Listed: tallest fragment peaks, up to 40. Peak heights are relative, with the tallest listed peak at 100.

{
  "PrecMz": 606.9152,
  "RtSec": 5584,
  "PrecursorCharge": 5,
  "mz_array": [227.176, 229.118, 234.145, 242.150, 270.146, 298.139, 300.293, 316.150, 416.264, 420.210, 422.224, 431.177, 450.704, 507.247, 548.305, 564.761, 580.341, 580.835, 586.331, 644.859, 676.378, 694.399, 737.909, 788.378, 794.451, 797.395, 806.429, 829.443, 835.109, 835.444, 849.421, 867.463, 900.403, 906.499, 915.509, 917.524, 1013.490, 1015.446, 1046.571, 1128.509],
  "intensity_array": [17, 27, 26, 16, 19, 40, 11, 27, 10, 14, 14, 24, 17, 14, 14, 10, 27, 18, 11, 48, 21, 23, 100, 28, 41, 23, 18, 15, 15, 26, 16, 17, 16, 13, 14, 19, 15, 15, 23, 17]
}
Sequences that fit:
- DSLDPSFTHAMQLLSVEIEKIQKGESK	99%
Molecular formula: C132H216N34O45S
Calculated monoisotopic mass: 3029.5380 Da
Explained intensity: 57%
Bond coverage: 11 of 26
Source protein: KH domain-containing, RNA-binding, signal transduction-associated protein 1 (Khdrbs1, Q60749)
Precursor neutral mass: 3029.540 Da
Residues the ladder does not order: D1-L3, S6-L13, I18-Q22, G24-E25, S26-K27
Fragment ions: 737.91 [y(13) 2+] | 644.86 [y(11) 2+] | 794.45 [y(14) 2+] | 298.14 [b(3)-H2O] | 316.15 [b(3)] | 580.34 [y(10) 2+] | 229.12 [internal LD] | 234.15 [y(2)] | 835.44 [y(22) 3+ isotope] | 431.18 [b(4)] | 694.40 [y(12) 2+] | 867.46 [y(23) 3+] | 227.18 [internal LL] | 242.15 [internal QL] | 835.11 [y(22) 3+] | 420.21 [y(4)] | 548.31 [y(5)]

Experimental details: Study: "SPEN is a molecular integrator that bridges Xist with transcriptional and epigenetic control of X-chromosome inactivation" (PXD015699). Sample: Mus musculus. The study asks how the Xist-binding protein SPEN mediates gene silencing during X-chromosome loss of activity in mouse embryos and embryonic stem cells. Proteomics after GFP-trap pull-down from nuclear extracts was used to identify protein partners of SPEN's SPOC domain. Sample conditions: material: nuclear extract; extract: GFP-trap immunoprecipitate. enzyme=trypsin. Fragmentation by HCD; spectra measured on Q Exactive HF-X.